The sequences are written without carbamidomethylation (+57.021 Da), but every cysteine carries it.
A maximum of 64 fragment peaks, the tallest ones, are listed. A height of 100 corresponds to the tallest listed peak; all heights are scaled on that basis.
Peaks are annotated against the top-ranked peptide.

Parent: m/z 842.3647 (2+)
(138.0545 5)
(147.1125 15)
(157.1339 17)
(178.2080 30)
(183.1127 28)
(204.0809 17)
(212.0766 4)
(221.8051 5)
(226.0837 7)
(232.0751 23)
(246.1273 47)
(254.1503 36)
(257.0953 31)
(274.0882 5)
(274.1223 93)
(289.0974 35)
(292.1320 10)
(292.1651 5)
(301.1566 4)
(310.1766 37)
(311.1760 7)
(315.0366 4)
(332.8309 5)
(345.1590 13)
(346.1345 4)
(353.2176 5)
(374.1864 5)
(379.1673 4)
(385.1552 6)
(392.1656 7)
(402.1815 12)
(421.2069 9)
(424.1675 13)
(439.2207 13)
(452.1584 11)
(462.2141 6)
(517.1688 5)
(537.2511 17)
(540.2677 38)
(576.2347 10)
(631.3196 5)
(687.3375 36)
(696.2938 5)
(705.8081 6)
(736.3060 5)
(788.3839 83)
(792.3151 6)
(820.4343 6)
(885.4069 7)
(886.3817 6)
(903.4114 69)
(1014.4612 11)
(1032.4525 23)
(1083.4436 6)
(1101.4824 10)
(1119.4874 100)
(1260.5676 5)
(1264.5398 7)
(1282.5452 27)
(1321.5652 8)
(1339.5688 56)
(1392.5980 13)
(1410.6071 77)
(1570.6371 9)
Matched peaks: y1 = 147.11, internal CA-CO = 204.08, internal CA = 232.08, a2 = 246.13, b2 = 274.12, internal CAG = 289.10, internal AGY = 292.13, y2-H2O = 292.17, y2 = 310.18, b3 = 345.16, a4 = 374.19, b4 = 402.18, y3-H2O = 421.21, y3 = 439.22, internal CAGY = 452.16, y4 = 540.27, y5 = 687.34, y12++ = 705.81, y6 = 788.38, y7-H2O = 885.41, y7-NH3 = 886.38, y7 = 903.41, y8 = 1032.45, y9-H2O = 1101.48, y9 = 1119.49, y10-H2O = 1264.54, y10 = 1282.55, y11-H2O = 1321.57, y11 = 1339.57, y12-H2O = 1392.60, y12 = 1410.61, y13 = 1570.64
Candidates: {"LCAGYSEN(deam)TFTEYK": "confident"}
PTMs: deamidation on N8
Molecular formula: C74H106N16O27S
Calculated monoisotopic mass: 1682.7134 Da
Precursor mass error: +0.9 ppm
Bond coverage: 13 of 13
Protein's organism: Macaca mulatta

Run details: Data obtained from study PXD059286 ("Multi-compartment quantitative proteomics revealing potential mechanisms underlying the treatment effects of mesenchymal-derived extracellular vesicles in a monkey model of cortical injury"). The sample comes from Macaca mulatta. High Select depletion of abundant plasma proteins, detergent-cocktail extraction, precipitation and on-pellet trypsin digestion (SEPOD); nano-LC on 65 cm CSH C18 column, 180 min gradient, Orbitrap Fusion Lumos DDA, 240k MS1, HCD MS2 in Orbitrap. The proteins were cleaved with trypsin. Spectra were recorded on Orbitrap Fusion Lumos using HCD fragmentation.